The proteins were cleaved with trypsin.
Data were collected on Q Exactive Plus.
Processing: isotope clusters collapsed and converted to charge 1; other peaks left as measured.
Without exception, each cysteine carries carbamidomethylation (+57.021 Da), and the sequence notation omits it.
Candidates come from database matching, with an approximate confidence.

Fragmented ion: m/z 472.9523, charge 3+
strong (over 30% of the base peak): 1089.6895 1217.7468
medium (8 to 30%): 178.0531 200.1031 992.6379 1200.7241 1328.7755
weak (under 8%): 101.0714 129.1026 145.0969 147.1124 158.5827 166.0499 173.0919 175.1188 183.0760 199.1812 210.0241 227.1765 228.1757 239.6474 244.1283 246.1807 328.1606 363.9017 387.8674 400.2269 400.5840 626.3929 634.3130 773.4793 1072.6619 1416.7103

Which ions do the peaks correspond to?
y10 at 1089.6895, y11 at 1217.7468, b2 at 200.1031, y11-NH3 at 1200.7241, y12-NH3 at 1328.7755, y9 at 992.6379, b2-NH3 at 183.0760, y10-NH3 at 1072.6619, immonium Q at 101.0714, y1 at 175.1188, y10+++ at 363.9017, internal II at 227.1765, b3 at 328.1606, y6 at 626.3929, y4 at 400.2269, internal II-CO at 199.1812

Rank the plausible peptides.
1) AQQPPIRIIAPGR 0.99